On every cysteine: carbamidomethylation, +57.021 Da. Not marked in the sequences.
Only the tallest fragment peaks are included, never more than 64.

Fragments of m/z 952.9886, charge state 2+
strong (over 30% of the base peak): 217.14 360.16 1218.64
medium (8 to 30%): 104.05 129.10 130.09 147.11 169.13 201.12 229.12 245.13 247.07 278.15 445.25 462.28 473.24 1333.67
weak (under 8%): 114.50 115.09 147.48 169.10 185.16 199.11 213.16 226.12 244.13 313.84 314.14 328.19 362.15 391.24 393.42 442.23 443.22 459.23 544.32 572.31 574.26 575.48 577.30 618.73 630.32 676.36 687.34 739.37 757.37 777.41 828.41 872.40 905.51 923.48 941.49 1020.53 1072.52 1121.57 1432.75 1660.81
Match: LMDIVDPTDKTVDALMK
P(correct): 99%
Other contenders: none
Mods: none
Calculated mass: 1903.9635 Da
Matched intensity: 84%
Backbone bonds with an ion: 15 of 16
Measured neutral mass: 1903.963 Da
Fragment annotation:
- imm M, 104.05
- y(1)-H2O, 129.10
- y(1)-NH3, 130.09
- y(1), 147.11
- IV-CO internal, 185.16
- PT internal, 199.11
- TV internal, 201.12
- IV internal, 213.16
- a(2), 217.14
- DI internal, 229.12
- DK internal, 244.13
- b(2), 245.13
- MD internal, 247.07
- y(2), 278.15
- DPT internal, 314.14
- DIV internal, 328.19
- b(3), 360.16
- y(3), 391.24
- PTDK internal, 442.23
- y(4)-NH3, 445.25
- MDIV internal, 459.23
- y(4), 462.28
- b(4), 473.24
- a(5), 544.32
- b(5), 572.31
- y(5), 577.30
- y(6), 676.36
- b(6), 687.34
- y(7), 777.41
- y(8), 905.51
- y(9), 1020.53
- y(10), 1121.57
- y(11), 1218.64
- y(12), 1333.67
- y(13), 1432.75

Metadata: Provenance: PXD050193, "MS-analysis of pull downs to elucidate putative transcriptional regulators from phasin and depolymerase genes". Sample source (organism): Cupriavidus necator H16. Conditions of this sample: strain: Re2058/pCB113 (derived from H16); material: promoter pull-down eluate from crude protein extract; medium: mineral salts medium with canola oil and urea; treatment: promoter DNA pull-down. The proteins had been digested by trypsin. Instrument for these spectra: Q Exactive HF. Where isotope peaks gave a fragment's charge, it was converted to its singly charged m/z.